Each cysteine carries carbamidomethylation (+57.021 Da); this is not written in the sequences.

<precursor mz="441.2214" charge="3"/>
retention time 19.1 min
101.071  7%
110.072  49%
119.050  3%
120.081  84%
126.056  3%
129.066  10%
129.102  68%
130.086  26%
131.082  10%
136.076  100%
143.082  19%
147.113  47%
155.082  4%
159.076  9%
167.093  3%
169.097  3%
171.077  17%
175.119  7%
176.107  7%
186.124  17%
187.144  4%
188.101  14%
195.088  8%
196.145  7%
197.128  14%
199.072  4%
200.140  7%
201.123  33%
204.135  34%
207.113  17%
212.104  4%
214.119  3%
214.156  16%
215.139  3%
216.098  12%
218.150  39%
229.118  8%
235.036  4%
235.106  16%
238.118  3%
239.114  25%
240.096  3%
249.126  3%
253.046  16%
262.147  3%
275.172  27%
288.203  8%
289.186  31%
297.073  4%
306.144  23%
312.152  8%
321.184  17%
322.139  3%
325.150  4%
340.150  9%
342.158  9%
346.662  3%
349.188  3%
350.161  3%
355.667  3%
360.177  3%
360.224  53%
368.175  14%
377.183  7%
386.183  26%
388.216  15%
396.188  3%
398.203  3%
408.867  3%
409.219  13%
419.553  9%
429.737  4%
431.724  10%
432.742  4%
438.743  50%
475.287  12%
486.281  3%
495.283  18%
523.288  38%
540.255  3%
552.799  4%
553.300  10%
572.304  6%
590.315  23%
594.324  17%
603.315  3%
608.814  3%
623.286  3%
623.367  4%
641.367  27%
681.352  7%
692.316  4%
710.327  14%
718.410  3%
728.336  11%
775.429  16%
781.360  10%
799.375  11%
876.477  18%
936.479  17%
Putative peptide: FTHPGTSAYAAAK
Estimated probability: 99%
Modified residues: none
Molecular formula: C60H88N16O18
Mass error: -2.9 ppm
Bond coverage: 10 of 12
Species: Frankia alni
Measured neutral mass: 1320.642 Da
Residues the ladder does not order: F1-T2, P4-G5
Fragment assignments:
m/z 110.072: Imm-H
m/z 120.081: Imm-F
m/z 129.102: y1-H2O+
m/z 130.086: y1-NH3+
m/z 131.082: int GT-CO
m/z 136.076: Imm-Y
m/z 143.082: int AA
m/z 147.113: y1+
m/z 155.082: int PG
m/z 159.076: int GT
m/z 200.140: y2-H2O+
m/z 201.123: y2-NH3+
m/z 207.113: int AY-CO
m/z 214.119: int AAA
m/z 218.150: y2+
m/z 235.106: int AY
m/z 239.114: int TH
m/z 249.126: b2+
m/z 262.147: y5++
m/z 289.186: y3+
m/z 306.144: int AYA
m/z 312.152: b6-H2O++
m/z 322.139: int SAY
m/z 355.667: b7-H2O++
m/z 360.224: y4+
m/z 368.175: b3-H2O+
m/z 377.183: int AYAA
m/z 386.183: b3+
m/z 523.288: y5+
m/z 540.255: b5+
m/z 594.324: y6+
m/z 623.286: b6-H2O+
m/z 681.352: y7+
m/z 710.327: b7-H2O+
m/z 728.336: b7+
m/z 781.360: b8-H2O+
m/z 799.375: b8+
m/z 936.479: y10+
Likely also present: NTDITGKDSLAGK/3 at m/z 440.56, with y2+ 204.135, b2+ 216.098, y3+ 275.172, y5+ 475.287, y6+ 590.315, y7+ 718.410, y8+ 775.429, y9+ 876.477

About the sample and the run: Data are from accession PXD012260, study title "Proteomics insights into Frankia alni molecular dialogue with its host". This sample is of Frankia alni ACN14a origin. The sample: strain: ACN14a. Enzyme used for proteolysis: trypsin. Instrument of acquisition: Q Exactive.